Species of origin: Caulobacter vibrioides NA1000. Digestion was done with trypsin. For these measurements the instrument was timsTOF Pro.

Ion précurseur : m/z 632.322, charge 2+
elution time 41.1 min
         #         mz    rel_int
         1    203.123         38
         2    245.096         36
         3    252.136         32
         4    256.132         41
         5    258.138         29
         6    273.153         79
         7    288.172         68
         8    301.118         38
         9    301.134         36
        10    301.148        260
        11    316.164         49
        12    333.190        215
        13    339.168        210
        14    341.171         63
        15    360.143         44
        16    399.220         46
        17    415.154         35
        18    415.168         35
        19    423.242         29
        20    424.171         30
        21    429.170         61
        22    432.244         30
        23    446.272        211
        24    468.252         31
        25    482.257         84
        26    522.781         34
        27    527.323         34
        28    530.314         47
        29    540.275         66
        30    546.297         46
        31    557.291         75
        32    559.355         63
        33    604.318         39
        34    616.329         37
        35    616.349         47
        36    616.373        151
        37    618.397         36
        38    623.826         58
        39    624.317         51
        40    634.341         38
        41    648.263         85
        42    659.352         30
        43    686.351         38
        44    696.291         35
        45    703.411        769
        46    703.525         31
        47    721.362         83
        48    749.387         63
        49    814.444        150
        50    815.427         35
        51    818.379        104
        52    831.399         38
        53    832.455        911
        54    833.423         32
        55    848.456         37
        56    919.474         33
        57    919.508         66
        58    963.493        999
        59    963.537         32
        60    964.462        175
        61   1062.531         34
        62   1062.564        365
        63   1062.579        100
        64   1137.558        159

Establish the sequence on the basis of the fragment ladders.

Precursor neutral mass is 1262.629 Da (m/z 632.322, charge state 2+).

y series (read from the C-terminus; start 19.018, water plus a proton):
y2 333.190: +314.172 = a gap that fits K + W (order open)
y3 446.272: +113.082 = L/I
y4 559.355: +113.083 = L/I
y5 616.373: +57.018 = G
y6 703.411: +87.038 = S
y7 832.455: +129.044 = E
y8 963.493: +131.038 = M
y9 1062.564: +99.071 = V
What is left from the last y ion to MH+: 201.07 = a gap that fits N + S (order open)

b ladder from the N-terminus, baseline proton = 1.007:
b? 301.148: +300.141 = a gap that fits H + Y, or N + W (order open)
b? 648.263: +347.115 = a gap, not read here
b? 818.379: +170.116 = a gap that fits A + V, or G + L/I (order open)
Subtract the last b ion from the whole peptide (MH+, less water): 427.25 = a gap, not read here

Combined: <gap 201.07>VMESGLL<gap 314.172>. These steps give only the mass of each gap. Mass does not tell L from I, so L stands for either.

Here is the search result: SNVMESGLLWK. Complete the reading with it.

201.07 = SN (calculated 201.075)
314.172 = WK (calculated 314.174)
The peptide's calculated mass is 1262.633 Da.

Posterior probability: 0.99
Annotation:
a3 273.15
b3 301.15
y2-NH3 316.16
y2 333.19
b4-NH3 415.17
y3 446.27
y8²⁺ 482.26
y9-H2O²⁺ 522.78
y4 559.36
y5 616.37
b6 648.26
y6 703.41
y7-H2O 814.44
y7-NH3 815.43
b8 818.38
y7 832.46
y8 963.49
y9 1062.56